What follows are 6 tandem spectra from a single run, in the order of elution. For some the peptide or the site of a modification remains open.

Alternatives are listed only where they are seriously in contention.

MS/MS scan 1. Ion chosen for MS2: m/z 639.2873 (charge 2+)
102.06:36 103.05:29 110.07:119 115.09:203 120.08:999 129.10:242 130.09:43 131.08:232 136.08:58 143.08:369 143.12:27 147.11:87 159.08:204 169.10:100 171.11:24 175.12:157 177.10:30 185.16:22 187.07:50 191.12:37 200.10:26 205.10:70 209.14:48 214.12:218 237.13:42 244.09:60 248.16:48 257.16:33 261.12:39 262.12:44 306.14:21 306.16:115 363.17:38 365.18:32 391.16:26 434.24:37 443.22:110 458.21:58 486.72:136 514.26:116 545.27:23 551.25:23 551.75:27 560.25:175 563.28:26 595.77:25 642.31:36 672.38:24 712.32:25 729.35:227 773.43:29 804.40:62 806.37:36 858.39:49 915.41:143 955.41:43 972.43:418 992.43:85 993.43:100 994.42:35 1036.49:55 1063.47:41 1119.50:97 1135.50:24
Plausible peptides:
  AAAAGENEEWTK selected as M+1 (prob. 0.75)
  none of these (prob. 0.25)
Precursor neutral mass: 1276.560 Da (M+1 peak)
Assigned peaks: {"102.06": "immonium E", "115.09": "a2", "129.10": "y1-18", "130.09": "y1-17", "143.08": "b2", "147.11": "y1", "214.12": "b3", "248.16": "y2", "434.24": "y3", "545.27": "y4-18", "563.28": "y4", "806.37": "y6", "992.43": "y8", "993.43": "y8 iso1", "1063.47": "y9"}

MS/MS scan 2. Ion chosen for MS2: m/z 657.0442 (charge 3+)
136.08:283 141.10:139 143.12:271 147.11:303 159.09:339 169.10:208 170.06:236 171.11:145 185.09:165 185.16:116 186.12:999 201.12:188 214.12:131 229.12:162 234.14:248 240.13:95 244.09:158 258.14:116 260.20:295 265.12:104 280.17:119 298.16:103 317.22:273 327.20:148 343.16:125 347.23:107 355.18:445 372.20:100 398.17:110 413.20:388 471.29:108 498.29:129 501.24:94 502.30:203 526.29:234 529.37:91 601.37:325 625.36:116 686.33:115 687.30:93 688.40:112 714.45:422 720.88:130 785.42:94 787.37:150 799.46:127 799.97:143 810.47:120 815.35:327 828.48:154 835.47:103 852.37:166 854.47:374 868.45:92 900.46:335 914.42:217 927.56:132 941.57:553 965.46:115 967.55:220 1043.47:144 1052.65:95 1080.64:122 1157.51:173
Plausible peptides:
  WK(+57.02)EGGATLKPSIDLVGKI (prob. 0.75)
  none of these (prob. 0.25)
Precursor neutral mass: 1968.111 Da
Assigned peaks: {"159.09": "immonium W", "244.09": "internal EGG", "260.20": "y2", "317.22": "y3", "355.18": "b2-17", "372.20": "b2", "413.20": "internal PSID", "471.29": "y9^2", "501.24": "b3", "526.29": "internal PSIDL", "529.37": "y5", "625.36": "internal PSIDLV", "686.33": "b6", "720.88": "b13^2", "787.37": "b7", "799.46": "y16^2", "799.97": "y16^2 iso1", "900.46": "b8", "941.57": "y9"}

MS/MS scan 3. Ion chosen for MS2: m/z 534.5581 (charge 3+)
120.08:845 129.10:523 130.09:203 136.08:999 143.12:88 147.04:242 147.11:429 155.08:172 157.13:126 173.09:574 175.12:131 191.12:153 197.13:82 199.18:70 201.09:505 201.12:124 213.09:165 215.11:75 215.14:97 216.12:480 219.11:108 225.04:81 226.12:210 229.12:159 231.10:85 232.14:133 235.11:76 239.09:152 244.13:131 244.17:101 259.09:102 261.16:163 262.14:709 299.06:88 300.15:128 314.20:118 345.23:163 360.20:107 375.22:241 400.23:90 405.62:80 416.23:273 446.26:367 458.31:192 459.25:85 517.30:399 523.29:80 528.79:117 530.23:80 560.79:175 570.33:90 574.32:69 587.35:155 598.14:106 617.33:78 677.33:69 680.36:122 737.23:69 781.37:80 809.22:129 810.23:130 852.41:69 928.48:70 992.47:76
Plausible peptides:
  AEVEDPDLYAAIDK and an iron(III) ion in place of three protons (+52.911 Da), position not fixed by the fragments (prob. 0.90)
Precursor neutral mass: 1600.652 Da
Assigned peaks: {"129.10": "y1-18", "130.09": "y1-17", "136.08": "immonium Y", "147.11": "y1", "173.09": "a2", "201.09": "b2", "201.12": "internal EV-28", "213.09": "internal DP", "229.12": "internal EV", "235.11": "internal YA", "244.13": "y2-18", "262.14": "y2", "300.15": "b3", "375.22": "y3", "446.26": "y4", "517.30": "y5", "680.36": "y6", "809.22": "b7", "810.23": "b7 iso1"}

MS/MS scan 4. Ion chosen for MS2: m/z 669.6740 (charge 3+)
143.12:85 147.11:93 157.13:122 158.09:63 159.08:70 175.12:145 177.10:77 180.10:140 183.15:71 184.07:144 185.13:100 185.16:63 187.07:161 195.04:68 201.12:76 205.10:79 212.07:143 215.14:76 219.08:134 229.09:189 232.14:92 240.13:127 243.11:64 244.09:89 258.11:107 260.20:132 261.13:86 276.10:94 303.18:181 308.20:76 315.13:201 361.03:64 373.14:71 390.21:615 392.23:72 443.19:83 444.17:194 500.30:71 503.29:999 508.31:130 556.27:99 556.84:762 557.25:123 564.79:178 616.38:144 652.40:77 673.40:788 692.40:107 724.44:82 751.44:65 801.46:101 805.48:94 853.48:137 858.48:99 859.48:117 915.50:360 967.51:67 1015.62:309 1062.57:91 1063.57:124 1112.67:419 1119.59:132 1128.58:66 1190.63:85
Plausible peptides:
  ADQQIIM(+15.99)AGFGGQGILSAGR selected as M+1 (prob. 0.65)
  ADQQ(+0.98)IIM(+15.99)AGFGGQGILSAGR (prob. 0.25)
Precursor neutral mass: 2006.000 Da (M+1 peak)
Assigned peaks (top candidate): {"158.09": "y1-17", "159.08": "a2", "175.12": "y1", "177.10": "internal GF-28", "187.07": "b2", "201.12": "internal LS", "205.10": "internal GF", "219.08": "internal M(+15.99)A", "232.14": "y2", "243.11": "internal GGQ", "244.09": "internal DQ", "261.13": "internal IM(+15.99)", "276.10": "internal M(+15.99)AG", "303.18": "y3", "315.13": "b3", "390.21": "y4", "392.23": "y8-18^2", "443.19": "b4", "503.29": "y5", "556.27": "b5", "616.38": "y6", "673.40": "y7", "801.46": "y8", "858.48": "y9", "915.50": "y10", "1062.57": "y11", "1063.57": "y11 iso1", "1119.59": "y12", "1190.63": "y13"}

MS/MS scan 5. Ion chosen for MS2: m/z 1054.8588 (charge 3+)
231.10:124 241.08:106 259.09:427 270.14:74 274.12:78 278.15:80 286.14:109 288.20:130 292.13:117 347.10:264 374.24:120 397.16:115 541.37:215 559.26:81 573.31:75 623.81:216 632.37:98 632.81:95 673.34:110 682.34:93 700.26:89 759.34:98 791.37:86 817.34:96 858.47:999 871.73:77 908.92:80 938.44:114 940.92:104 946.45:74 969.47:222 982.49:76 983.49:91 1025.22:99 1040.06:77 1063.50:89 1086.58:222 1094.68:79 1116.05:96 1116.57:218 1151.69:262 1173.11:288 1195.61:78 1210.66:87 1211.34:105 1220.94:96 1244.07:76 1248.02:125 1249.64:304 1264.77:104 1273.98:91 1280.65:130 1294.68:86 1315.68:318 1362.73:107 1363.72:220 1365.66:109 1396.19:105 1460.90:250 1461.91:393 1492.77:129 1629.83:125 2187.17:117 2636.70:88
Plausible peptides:
  EELC(+57.02)ADVLSLDSISHELYEVPEVSSALR selected as M+2 (prob. 0.90)
Precursor neutral mass: 3161.555 Da (M+2 peak)
Stretches of unproven order: L3-V7, S9-E16, E19-V20, P21-E22, V23-A26, L27-R28
Assigned peaks: {"231.10": "a2", "241.08": "b2-18", "259.09": "b2", "286.14": "internal ADV", "288.20": "y2", "347.10": "internal C(+57.02)AD", "632.37": "y6", "700.26": "b6-18", "817.34": "b7", "858.47": "y8", "1086.58": "y10", "1116.05": "y20^2", "1116.57": "y20^2 iso1", "1249.64": "y11", "1362.73": "y12", "1363.72": "y12 iso1"}

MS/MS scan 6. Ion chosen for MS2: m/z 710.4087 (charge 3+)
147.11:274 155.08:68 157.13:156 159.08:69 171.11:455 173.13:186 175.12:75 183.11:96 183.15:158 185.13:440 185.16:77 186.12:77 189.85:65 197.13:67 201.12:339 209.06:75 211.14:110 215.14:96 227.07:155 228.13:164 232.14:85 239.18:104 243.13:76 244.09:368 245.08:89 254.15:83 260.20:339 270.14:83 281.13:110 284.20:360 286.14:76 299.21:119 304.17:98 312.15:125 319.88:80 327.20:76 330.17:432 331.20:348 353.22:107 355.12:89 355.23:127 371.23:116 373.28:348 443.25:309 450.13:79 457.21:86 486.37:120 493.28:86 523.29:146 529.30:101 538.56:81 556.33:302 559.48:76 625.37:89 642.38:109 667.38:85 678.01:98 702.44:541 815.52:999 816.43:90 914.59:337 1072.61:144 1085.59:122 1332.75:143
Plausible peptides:
  VALASSLSIEDQVLTDILLK selected as M+1 (prob. 0.98)
Precursor neutral mass: 2128.204 Da (M+1 peak)
Stretches of unproven order: V1-A2, S8-Q12, T15-D16
Assigned peaks: {"147.11": "y1", "171.11": "b2", "260.20": "y2", "284.20": "b3", "312.15": "internal SIE-18", "330.17": "internal SIE", "355.23": "b4", "373.28": "y3", "443.25": "internal LSIE", "486.37": "y4", "529.30": "b6", "642.38": "b7", "702.44": "y6", "815.52": "y7", "914.59": "y8"}

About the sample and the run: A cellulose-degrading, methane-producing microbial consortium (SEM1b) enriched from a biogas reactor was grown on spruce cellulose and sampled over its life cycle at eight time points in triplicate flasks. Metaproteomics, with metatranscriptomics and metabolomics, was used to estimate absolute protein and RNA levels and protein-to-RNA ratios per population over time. Experimental condition: organism: SEM1b microbial consortium (Ruminiclostridium thermocellum, Coprothermobacter proteolyticus, Methanothermobacter thermautotrophicus and others); material: cells from culture; medium: spruce cellulose medium; time: 13 h. Proteins were proteolysed with trypsin. The peptide ions were fragmented by HCD; the mass spectrometer was Q Exactive.